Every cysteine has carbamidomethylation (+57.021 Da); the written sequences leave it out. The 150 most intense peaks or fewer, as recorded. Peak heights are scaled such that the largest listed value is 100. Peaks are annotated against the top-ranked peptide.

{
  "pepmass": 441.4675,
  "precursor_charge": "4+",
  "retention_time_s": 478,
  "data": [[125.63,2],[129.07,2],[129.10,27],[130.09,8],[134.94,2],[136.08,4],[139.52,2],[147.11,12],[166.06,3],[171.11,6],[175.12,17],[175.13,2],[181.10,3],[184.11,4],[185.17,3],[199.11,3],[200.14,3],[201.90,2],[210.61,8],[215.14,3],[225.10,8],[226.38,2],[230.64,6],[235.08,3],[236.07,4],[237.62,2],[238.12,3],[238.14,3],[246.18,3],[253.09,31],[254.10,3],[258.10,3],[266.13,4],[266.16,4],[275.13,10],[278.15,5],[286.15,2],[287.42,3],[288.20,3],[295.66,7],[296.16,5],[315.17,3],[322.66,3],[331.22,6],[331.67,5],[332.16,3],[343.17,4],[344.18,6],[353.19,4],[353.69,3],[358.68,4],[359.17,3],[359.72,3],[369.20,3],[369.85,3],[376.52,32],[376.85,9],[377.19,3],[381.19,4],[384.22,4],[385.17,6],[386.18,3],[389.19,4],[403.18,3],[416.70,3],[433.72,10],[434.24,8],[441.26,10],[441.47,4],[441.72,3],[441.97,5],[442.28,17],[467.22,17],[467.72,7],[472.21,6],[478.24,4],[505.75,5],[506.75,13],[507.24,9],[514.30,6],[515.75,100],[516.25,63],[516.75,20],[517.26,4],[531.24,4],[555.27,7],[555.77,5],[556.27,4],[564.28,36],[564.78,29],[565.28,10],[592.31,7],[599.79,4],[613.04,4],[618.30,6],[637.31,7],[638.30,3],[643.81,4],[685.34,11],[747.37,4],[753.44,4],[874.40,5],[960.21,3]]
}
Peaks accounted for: 175.12 = y1 +R | 331.22 = y2 +R | 230.64 = y3 2+ +E | 416.70 = y6 2+ +NEE | 467.22 = y7 2+ +T | 515.75 = y8 2+ +P | 564.28 = y9 2+ +P | 376.52 = y9 3+ | 599.79 = y10 2+ +A | 253.09 = b2 +DH | 381.19 = b3 +K | 478.24 = b4 +P | 506.75 = y8-H2O 2+ | 507.24 = y8-NH3 2+ | 555.27 = y9-H2O 2+ | 747.37 = y13-NH3 2+ | 235.08 = b2-H2O | 618.30 = b6-H2O | 225.10 = a2 | 441.47 = prec 4+ | 171.11 = int(PT-CO) | 181.10 = int(PT-H2O) | 199.11 = int(PT) | 266.16 = int(HK) | 296.16 = int(PPT) | 384.22 = int(KPSA) | 254.10 = b2 isotope | 376.85 = y9 3+ isotope | 441.72 = prec 4+ isotope | 441.97 = prec 4+ 2nd isotope | 467.72 = y7 2+ isotope | 516.25 = y8 2+ isotope | 516.75 = y8 2+ 2nd isotope | 517.26 = y8 2+ 3rd isotope | 555.77 = y9-H2O 2+ isotope | 556.27 = y9-H2O 2+ 2nd isotope | 564.78 = y9 2+ isotope | 565.28 = y9 2+ 2nd isotope
Sequence: DHKPSAPPTNEEERR, probability 99%
Error: +0.8 ppm; Intensity explained: 61%; Bonds covered: 11 of 14; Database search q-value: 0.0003; Neutral mass: 1761.841 Da

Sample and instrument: The runs appear to be proteomic (1 µg total) injections of what may be sand samples, possibly extracted with acetic acid. They fall into two groups (e1 and e2) with three runs each. Protease for the digest: trypsin. Fragmentation mode: HCD.